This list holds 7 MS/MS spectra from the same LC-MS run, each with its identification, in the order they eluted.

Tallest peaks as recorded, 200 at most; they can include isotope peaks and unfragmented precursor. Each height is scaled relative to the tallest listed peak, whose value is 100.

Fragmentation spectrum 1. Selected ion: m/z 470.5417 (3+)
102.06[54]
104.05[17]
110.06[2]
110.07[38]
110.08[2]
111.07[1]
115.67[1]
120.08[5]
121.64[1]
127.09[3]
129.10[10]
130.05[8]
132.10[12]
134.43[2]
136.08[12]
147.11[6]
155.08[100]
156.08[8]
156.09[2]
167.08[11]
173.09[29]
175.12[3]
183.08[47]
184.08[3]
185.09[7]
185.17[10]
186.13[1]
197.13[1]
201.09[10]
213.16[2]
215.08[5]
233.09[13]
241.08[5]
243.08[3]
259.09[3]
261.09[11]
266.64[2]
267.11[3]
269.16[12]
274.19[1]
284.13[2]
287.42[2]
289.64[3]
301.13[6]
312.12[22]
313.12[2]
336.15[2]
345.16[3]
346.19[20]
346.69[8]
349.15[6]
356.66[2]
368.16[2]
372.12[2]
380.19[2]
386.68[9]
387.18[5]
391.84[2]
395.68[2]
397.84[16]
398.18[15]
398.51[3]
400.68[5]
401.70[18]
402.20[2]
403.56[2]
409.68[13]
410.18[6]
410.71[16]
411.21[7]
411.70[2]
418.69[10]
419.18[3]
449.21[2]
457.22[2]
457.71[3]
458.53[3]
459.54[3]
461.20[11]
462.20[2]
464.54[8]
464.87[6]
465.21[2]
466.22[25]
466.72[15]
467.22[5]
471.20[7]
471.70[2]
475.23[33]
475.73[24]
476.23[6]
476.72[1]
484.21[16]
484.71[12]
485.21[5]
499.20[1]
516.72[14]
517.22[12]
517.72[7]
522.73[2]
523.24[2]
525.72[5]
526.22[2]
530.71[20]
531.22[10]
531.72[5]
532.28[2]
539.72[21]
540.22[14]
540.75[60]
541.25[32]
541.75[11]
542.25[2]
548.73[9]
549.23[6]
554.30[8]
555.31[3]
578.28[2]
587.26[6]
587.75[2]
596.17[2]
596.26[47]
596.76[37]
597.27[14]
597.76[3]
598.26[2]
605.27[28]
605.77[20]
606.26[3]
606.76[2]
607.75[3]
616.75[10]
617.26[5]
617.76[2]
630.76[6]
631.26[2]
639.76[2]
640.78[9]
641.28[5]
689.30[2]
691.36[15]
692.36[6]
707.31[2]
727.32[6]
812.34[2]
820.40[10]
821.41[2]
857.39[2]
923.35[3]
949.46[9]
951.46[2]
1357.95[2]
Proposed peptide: EAEMEEHREHI
Estimated confidence: near certain
Assignments: 102.06 -> a1 | 104.05 -> imm. M | 110.07 -> imm. H | 111.07 -> imm. H isotope | 132.10 -> y1 | 173.09 -> a2 | 183.08 -> b2-H2O | 184.08 -> b2-H2O isotope | 201.09 -> b2 | 233.09 -> int EM-CO | 241.08 -> int EE-H2O | 243.08 -> int EM-H2O | 259.09 -> int EE | 261.09 -> int EM | 267.11 -> int EH | 269.16 -> y2 | 312.12 -> b3-H2O | 313.12 -> b3-H2O isotope | 346.19 -> y5++ | 346.69 -> y5++ isotope | 380.19 -> y3-H2O | 401.70 -> y6-H2O++ | 402.20 -> y6-H2O++ isotope | 410.71 -> y6++ | 411.21 -> y6++ isotope | 464.54 -> precursor-H2O+++ | 464.87 -> precursor-H2O+++ isotope | 465.21 -> precursor-H2O+++ 2nd isotope | 466.22 -> y7-H2O++ | 466.72 -> y7-H2O++ isotope | 475.23 -> y7++ | 475.73 -> y7++ isotope | 476.23 -> y7++ 2nd isotope | 540.75 -> y8++ | 541.25 -> y8++ isotope | 541.75 -> y8++ 2nd isotope | 542.25 -> y8++ 3rd isotope | 554.30 -> y4 | 555.31 -> y4 isotope | 596.26 -> y9-H2O++ | 596.76 -> y9-H2O++ isotope | 597.27 -> y9-H2O++ 2nd isotope | 597.76 -> y9-H2O++ 3rd isotope | 605.27 -> y9++ | 605.77 -> y9++ isotope | 630.76 -> b10-H2O++ | 631.26 -> b10-H2O++ isotope | 639.76 -> b10++ | 640.78 -> y10++ | 641.28 -> y10++ isotope | 691.36 -> y5 | 820.40 -> y6 | 821.41 -> y6 isotope | 949.46 -> y7

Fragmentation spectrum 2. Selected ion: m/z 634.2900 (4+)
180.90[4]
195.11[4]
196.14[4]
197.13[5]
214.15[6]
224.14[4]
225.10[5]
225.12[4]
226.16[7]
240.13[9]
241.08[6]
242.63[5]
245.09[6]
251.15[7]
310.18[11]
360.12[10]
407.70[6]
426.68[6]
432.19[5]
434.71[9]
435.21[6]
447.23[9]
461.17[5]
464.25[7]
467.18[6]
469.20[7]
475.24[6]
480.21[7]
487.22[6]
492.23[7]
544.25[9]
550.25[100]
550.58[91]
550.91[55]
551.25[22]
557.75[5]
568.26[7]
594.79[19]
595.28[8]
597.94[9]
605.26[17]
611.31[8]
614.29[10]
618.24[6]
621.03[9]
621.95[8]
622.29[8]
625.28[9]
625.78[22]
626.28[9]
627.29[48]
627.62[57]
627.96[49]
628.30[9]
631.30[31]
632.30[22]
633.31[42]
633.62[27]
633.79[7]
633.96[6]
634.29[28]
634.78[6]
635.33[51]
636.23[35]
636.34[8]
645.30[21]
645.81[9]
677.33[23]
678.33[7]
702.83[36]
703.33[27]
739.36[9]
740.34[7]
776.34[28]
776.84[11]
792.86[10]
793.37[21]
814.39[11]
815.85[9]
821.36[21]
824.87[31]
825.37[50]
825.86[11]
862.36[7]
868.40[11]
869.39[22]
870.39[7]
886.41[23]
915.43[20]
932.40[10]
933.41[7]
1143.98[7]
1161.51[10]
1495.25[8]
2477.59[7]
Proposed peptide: QLKEEEEPM(+15.99)DTSSVTHTEHYK
Estimated confidence: very likely
Assignments: 214.15 -> a2 | 224.14 -> b2-H2O | 225.12 -> b2-NH3 | 245.09 -> int PM(+15.99) | 310.18 -> y2 | 360.12 -> int PM(+15.99)D | 407.70 -> y6++ | 434.71 -> b7-H2O++ | 435.21 -> b7-H2O++ isotope | 447.23 -> y3 | 469.20 -> int THTE | 492.23 -> b8++ | 550.25 -> y14+++ | 550.58 -> y14+++ isotope | 550.91 -> y14+++ 2nd isotope | 594.79 -> y10++ | 595.28 -> y10++ isotope | 611.31 -> b5-NH3 | 634.29 -> precursor++++ | 645.30 -> y11++ | 677.33 -> y5 | 678.33 -> y5 isotope | 702.83 -> y12++ | 703.33 -> y12++ isotope | 739.36 -> b6-H2O | 740.34 -> b6-NH3 | 776.34 -> y13++ | 776.84 -> y13++ isotope | 814.39 -> y6 | 815.85 -> y14-H2O++ | 824.87 -> y14++ | 825.37 -> y14++ isotope | 825.86 -> y14++ 2nd isotope | 868.40 -> b7-H2O | 869.39 -> b7-NH3 | 870.39 -> b7-NH3 isotope | 886.41 -> b7 | 915.43 -> y7

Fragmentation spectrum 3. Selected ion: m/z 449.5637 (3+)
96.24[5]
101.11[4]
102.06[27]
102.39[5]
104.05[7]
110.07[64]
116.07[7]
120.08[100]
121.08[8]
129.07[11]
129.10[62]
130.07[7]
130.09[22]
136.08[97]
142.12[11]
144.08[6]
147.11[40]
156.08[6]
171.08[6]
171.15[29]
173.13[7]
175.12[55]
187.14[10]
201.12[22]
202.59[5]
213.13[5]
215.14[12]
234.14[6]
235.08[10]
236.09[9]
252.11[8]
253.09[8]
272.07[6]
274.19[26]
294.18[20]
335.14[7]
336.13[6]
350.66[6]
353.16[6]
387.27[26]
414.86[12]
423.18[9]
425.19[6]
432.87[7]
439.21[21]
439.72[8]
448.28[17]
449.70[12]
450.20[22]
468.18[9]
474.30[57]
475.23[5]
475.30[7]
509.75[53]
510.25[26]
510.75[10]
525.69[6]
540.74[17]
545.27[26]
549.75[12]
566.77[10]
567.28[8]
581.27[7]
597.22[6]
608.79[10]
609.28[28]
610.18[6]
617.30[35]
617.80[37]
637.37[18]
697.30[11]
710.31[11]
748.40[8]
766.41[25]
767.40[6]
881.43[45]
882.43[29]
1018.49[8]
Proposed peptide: ITNHDEYSLVR
Estimated confidence: near certain
Assignments: 102.06 -> imm. E | 110.07 -> imm. H | 136.08 -> imm. Y | 173.13 -> int SL-CO | 175.12 -> y1 | 187.14 -> a2 | 201.12 -> int SL | 215.14 -> b2 | 252.11 -> int NH | 253.09 -> int HD | 274.19 -> y2 | 335.14 -> int TNH-H2O | 353.16 -> int TNH | 387.27 -> y3 | 468.18 -> int TNHD | 474.30 -> y4 | 475.30 -> y4 isotope | 509.75 -> y8++ | 510.25 -> y8++ isotope | 510.75 -> y8++ 2nd isotope | 566.77 -> y9++ | 581.27 -> b5 | 608.79 -> y10-NH3++ | 617.30 -> y10++ | 617.80 -> y10++ isotope | 637.37 -> y5 | 710.31 -> b6 | 748.40 -> y6-H2O | 766.41 -> y6 | 881.43 -> y7 | 882.43 -> y7 isotope | 1018.49 -> y8

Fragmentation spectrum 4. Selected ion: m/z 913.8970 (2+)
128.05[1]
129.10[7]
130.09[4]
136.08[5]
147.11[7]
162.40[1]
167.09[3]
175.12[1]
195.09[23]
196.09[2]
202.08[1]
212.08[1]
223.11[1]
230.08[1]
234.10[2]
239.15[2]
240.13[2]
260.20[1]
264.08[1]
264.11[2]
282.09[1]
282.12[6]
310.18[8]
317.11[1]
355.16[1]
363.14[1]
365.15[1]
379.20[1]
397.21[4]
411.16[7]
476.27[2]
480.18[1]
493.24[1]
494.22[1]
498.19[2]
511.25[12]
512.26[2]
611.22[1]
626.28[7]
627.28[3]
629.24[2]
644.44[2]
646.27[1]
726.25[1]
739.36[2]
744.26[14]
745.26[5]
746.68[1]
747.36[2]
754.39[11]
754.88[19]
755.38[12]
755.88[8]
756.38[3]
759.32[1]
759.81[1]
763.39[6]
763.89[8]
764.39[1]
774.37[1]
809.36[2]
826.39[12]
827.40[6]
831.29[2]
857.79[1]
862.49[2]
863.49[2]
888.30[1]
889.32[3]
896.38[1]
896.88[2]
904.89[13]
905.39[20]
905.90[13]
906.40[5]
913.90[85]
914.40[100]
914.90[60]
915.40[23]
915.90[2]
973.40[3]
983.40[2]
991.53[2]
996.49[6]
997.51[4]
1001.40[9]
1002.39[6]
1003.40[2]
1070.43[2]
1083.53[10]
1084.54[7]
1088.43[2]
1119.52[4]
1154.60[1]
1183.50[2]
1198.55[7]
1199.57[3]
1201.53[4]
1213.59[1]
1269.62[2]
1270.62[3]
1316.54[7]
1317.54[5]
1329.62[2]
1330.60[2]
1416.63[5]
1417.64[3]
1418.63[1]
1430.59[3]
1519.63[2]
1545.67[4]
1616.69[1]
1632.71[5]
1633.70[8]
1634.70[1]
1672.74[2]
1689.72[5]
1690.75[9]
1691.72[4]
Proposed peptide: HGSESMDSGISLDNSYK
Estimated confidence: near certain
Assignments: 129.10 -> y1-H2O | 130.09 -> y1-NH3 | 136.08 -> imm. Y | 147.11 -> y1 | 167.09 -> a2 | 195.09 -> b2 | 196.09 -> b2 isotope | 202.08 -> int NS | 230.08 -> int DN | 264.11 -> b3-H2O | 282.12 -> b3 | 310.18 -> y2 | 317.11 -> int DNS | 379.20 -> y3-H2O | 397.21 -> y3 | 411.16 -> b4 | 480.18 -> b5-H2O | 493.24 -> y4-H2O | 494.22 -> y4-NH3 | 498.19 -> b5 | 511.25 -> y4 | 512.26 -> y4 isotope | 611.22 -> b6-H2O | 626.28 -> y5 | 627.28 -> y5 isotope | 629.24 -> b6 | 726.25 -> b7-H2O | 739.36 -> y6 | 744.26 -> b7 | 745.26 -> b7 isotope | 759.32 -> b15++ | 809.36 -> y7-NH3 | 826.39 -> y7 | 827.40 -> y7 isotope | 831.29 -> b8 | 904.89 -> precursor-H2O++ | 905.39 -> precursor-NH3++ | 905.90 -> precursor-NH3++ isotope | 906.40 -> precursor-NH3++ 2nd isotope | 913.90 -> precursor++ | 914.40 -> precursor++ isotope | 914.90 -> precursor++ 2nd isotope | 915.40 -> precursor++ 3rd isotope | 973.40 -> a10 | 983.40 -> b10-H2O | 996.49 -> y9 | 1001.40 -> b10 | 1070.43 -> b11-H2O | 1083.53 -> y10 | 1084.54 -> y10 isotope | 1088.43 -> b11 | 1183.50 -> b12-H2O | 1198.55 -> y11 | 1201.53 -> b12 | 1316.54 -> b13 | 1317.54 -> b13 isotope | 1416.63 -> y13 | 1417.64 -> y13 isotope | 1430.59 -> b14 | 1545.67 -> y14 | 1632.71 -> y15 | 1633.70 -> y15 isotope | 1634.70 -> y15 2nd isotope | 1689.72 -> y16

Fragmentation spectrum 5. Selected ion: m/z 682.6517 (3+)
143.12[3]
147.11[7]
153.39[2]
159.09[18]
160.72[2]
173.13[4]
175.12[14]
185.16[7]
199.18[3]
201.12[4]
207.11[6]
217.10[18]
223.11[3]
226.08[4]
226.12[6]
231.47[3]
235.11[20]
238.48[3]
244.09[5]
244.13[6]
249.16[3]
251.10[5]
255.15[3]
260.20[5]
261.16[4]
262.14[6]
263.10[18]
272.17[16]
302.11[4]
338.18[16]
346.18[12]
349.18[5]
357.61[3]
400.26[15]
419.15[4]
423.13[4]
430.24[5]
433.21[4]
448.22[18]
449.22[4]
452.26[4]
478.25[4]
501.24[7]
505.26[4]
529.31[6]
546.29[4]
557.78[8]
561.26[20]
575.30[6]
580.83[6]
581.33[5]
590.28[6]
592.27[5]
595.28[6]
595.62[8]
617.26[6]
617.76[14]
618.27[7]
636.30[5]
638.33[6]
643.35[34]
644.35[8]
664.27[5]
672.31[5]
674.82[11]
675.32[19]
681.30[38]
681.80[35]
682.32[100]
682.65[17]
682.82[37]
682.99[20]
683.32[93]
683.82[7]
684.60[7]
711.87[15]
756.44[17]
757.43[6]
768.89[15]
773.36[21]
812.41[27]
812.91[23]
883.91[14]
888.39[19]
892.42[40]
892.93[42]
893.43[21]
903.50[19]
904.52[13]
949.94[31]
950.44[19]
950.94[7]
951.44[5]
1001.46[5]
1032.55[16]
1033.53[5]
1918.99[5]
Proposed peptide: FDC(+57.02)SNFDKEFLNEKPR
Estimated confidence: near certain
Assignments: 175.12 -> y1 | 226.08 -> int NE-H2O | 235.11 -> a2 | 244.09 -> int NE | 244.13 -> int DK | 255.15 -> y2-NH3 | 261.16 -> int FL | 263.10 -> b2 | 272.17 -> y2 | 400.26 -> y3 | 452.26 -> y7++ | 529.31 -> y4 | 580.83 -> y9++ | 581.33 -> y9++ isotope | 638.33 -> y10++ | 643.35 -> y5 | 644.35 -> y5 isotope | 682.65 -> precursor+++ | 682.99 -> precursor+++ isotope | 711.87 -> y11++ | 756.44 -> y6 | 768.89 -> y12++ | 812.41 -> y13++ | 812.91 -> y13++ isotope | 883.91 -> y14-NH3++ | 892.42 -> y14++ | 903.50 -> y7 | 949.94 -> y15++ | 950.44 -> y15++ isotope | 950.94 -> y15++ 2nd isotope | 951.44 -> y15++ 3rd isotope | 1032.55 -> y8

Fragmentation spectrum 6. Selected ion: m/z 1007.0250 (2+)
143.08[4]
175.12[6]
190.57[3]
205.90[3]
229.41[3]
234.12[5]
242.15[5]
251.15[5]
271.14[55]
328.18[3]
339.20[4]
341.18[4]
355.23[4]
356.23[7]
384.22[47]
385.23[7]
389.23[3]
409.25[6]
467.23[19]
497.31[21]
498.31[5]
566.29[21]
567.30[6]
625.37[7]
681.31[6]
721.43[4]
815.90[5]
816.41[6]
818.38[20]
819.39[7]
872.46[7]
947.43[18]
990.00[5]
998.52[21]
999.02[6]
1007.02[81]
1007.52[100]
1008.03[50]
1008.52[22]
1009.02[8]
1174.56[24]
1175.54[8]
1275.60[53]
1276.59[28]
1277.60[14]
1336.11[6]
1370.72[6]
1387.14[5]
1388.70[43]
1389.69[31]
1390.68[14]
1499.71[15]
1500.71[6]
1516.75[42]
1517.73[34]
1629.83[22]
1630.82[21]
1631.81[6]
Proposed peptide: AAQLLQLTNLEHDVYER
Estimated confidence: near certain
Assignments: 143.08 -> b2 | 175.12 -> y1 | 242.15 -> int QL | 271.14 -> b3 | 356.23 -> a4 | 384.22 -> b4 | 385.23 -> b4 isotope | 467.23 -> y3 | 497.31 -> b5 | 498.31 -> b5 isotope | 566.29 -> y4 | 567.30 -> y4 isotope | 625.37 -> b6 | 681.31 -> y5 | 721.43 -> b7-NH3 | 818.38 -> y6 | 819.39 -> y6 isotope | 947.43 -> y7 | 998.52 -> precursor-NH3++ | 999.02 -> precursor-NH3++ isotope | 1007.02 -> precursor++ | 1007.52 -> precursor++ isotope | 1008.03 -> precursor++ 2nd isotope | 1174.56 -> y9 | 1275.60 -> y10 | 1276.59 -> y10 isotope | 1277.60 -> y10 2nd isotope | 1388.70 -> y11 | 1499.71 -> y12-NH3 | 1500.71 -> y12-NH3 isotope | 1516.75 -> y12 | 1629.83 -> y13 | 1630.82 -> y13 isotope | 1631.81 -> y13 2nd isotope

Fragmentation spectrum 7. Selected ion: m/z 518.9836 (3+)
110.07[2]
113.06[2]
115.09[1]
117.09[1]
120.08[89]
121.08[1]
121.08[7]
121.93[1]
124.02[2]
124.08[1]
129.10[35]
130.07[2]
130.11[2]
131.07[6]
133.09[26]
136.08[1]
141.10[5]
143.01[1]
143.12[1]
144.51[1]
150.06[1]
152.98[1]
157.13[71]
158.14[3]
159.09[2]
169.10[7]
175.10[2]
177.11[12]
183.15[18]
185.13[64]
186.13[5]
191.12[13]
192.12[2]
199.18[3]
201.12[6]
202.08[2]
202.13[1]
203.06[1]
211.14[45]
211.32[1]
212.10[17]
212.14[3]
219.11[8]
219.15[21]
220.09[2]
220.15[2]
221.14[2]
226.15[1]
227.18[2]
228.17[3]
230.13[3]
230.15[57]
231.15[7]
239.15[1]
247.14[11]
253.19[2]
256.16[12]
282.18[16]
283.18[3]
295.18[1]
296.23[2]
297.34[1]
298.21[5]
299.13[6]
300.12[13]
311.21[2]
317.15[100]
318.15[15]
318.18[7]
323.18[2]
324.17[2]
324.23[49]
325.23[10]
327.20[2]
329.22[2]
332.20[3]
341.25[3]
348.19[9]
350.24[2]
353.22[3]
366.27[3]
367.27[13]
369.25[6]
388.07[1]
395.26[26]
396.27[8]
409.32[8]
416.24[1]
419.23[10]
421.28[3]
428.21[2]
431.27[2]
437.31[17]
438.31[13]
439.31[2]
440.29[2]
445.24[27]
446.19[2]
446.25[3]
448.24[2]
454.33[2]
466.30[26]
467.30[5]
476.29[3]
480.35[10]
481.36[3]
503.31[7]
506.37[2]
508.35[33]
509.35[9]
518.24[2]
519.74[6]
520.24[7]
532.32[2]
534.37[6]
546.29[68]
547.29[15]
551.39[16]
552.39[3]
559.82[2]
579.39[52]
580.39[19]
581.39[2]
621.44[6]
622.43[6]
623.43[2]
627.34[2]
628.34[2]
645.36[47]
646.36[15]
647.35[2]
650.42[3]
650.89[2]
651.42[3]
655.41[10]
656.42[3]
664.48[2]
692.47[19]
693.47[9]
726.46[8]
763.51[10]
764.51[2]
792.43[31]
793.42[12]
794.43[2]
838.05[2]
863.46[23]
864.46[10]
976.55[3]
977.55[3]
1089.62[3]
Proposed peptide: ALAPLLLAFVTKPNS
Estimated confidence: very likely
Assignments: 120.08 -> imm. F | 121.08 -> imm. F isotope | 141.10 -> int AP-CO | 157.13 -> a2 | 158.14 -> a2 isotope | 169.10 -> int AP | 183.15 -> int PL-CO | 185.13 -> b2 | 186.13 -> b2 isotope | 191.12 -> int AF-CO | 192.12 -> int AF-CO isotope | 199.18 -> int LL-CO | 201.12 -> int VT | 202.08 -> y2-H2O | 202.13 -> int VT isotope | 203.06 -> y2-NH3 | 211.14 -> int PL | 212.10 -> int PN | 212.14 -> int TK-H2O | 219.11 -> int AF | 219.15 -> int FV-CO | 220.09 -> y2 | 220.15 -> int FV-CO isotope | 226.15 -> int KP | 227.18 -> int LL | 228.17 -> a3 | 230.15 -> int TK | 231.15 -> int TK isotope | 247.14 -> int FV | 256.16 -> b3 | 282.18 -> int LAP | 298.21 -> int LLA | 299.13 -> y3-H2O | 300.12 -> y3-NH3 | 311.21 -> int VTK-H2O | 317.15 -> y3 | 318.15 -> y3 isotope | 318.18 -> int AFV | 323.18 -> y6++ | 324.23 -> int PLL | 325.23 -> int PLL isotope | 327.20 -> int TKP | 329.22 -> int VTK | 332.20 -> int LAF | 348.19 -> int FVT | 353.22 -> b4 | 395.26 -> int LAPL | 396.27 -> int LAPL isotope | 419.23 -> int AFVT | 428.21 -> y4-NH3 | 431.27 -> int LAFV | 437.31 -> int PLLL | 438.31 -> a5 | 439.31 -> a5 isotope | 445.24 -> y4 | 446.25 -> y4 isotope | 466.30 -> b5 | 467.30 -> b5 isotope | 476.29 -> int FVTK | 508.35 -> int PLLLA | 509.35 -> int PLLLA isotope | 546.29 -> y5 | 547.29 -> y5 isotope | 551.39 -> a6 | 552.39 -> a6 isotope | 579.39 -> b6 | 580.39 -> b6 isotope | 581.39 -> b6 2nd isotope | 627.34 -> y6-H2O | 628.34 -> y6-NH3 | 645.36 -> y6 | 646.36 -> y6 isotope | 655.41 -> int PLLLAF | 664.48 -> a7 | 692.47 -> b7 | 693.47 -> b7 isotope | 763.51 -> b8 | 792.43 -> y7 | 793.42 -> y7 isotope | 794.43 -> y7 2nd isotope | 863.46 -> y8 | 864.46 -> y8 isotope | 976.55 -> y9 | 977.55 -> y9 isotope | 1089.62 -> y10

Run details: The sample analysed here came from Homo sapiens. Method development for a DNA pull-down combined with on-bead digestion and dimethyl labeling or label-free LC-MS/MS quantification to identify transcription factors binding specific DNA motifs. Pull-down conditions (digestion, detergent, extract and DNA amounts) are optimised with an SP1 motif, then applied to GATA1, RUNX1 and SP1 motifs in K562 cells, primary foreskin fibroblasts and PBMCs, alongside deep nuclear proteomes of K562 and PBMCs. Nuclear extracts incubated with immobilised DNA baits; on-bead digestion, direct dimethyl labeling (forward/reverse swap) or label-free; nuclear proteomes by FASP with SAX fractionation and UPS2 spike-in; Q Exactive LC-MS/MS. Sample conditions: material: peripheral blood mononuclear cell nuclear extract; treatment: none (nuclear proteome); extract: nuclear extract, FASP digest; method: label-free, SAX fractionation; fraction: SAX pH 5. These are HCD spectra.